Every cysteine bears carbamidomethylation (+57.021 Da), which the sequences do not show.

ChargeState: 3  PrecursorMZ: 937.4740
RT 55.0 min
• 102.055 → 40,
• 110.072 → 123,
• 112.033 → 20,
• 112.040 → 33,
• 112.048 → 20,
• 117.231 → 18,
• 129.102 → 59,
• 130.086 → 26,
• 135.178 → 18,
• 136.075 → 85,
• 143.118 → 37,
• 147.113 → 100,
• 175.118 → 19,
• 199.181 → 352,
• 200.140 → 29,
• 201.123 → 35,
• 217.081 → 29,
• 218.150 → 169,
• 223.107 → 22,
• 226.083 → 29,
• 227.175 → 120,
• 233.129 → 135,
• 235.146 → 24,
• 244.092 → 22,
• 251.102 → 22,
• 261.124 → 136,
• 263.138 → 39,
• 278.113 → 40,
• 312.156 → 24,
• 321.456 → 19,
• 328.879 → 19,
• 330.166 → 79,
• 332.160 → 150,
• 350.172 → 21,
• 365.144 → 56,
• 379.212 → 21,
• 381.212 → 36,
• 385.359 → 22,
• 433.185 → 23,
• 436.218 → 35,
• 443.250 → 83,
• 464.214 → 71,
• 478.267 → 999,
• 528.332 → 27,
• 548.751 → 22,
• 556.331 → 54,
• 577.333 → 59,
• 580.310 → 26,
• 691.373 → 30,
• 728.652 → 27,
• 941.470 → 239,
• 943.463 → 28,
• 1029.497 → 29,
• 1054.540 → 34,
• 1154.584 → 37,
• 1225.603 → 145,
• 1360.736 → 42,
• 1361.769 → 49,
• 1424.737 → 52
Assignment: LLSEIIHAGGYTSNEGGGISYNVPYAK - 0.90
Calculated mass: 2809.3923 Da
Precursor mass error: +2.8 ppm
Matched intensity: 83%
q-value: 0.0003
Source protein: Glutamate mutase epsilon subunit (glmE, S6A3L8)
Location: 157-183
Order taken from the database: S3-E4, I6-E15, S20-Y21
Assigned peaks: y1 at 147.113 | y2 at 218.150 | y3 at 381.212 | y4 at 478.267 | y5 at 577.333 | y6 at 691.373 | y8 at 941.470 | y9 at 1054.540 | y12 at 1225.603 | b2 at 227.175 | b4 at 443.250 | b5 at 556.331 | y1-H2O at 129.102 | y1-NH3 at 130.086 | y2-H2O at 200.140 | y2-NH3 at 201.123 | a2 at 199.181 | internal SE at 217.081 | internal SY-CO at 223.107 | internal NE-H2O at 226.083 | internal PY-CO at 233.129 | internal NE at 244.092 | internal SY at 251.102 | internal PY at 261.124 | internal YN at 278.113 | internal LSE-H2O at 312.156 | internal LSE at 330.166 | internal PYA at 332.160 | internal SYN at 365.144 | internal SYNV at 464.214 | immonium E at 102.055 | immonium H at 110.072 | immonium Y at 136.075

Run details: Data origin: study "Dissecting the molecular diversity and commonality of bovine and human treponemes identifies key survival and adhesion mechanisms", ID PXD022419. Conditions of this sample: organism: Treponema pedis; material: cell pellet. Protease for the digest: trypsin. Instrument = Q Exactive.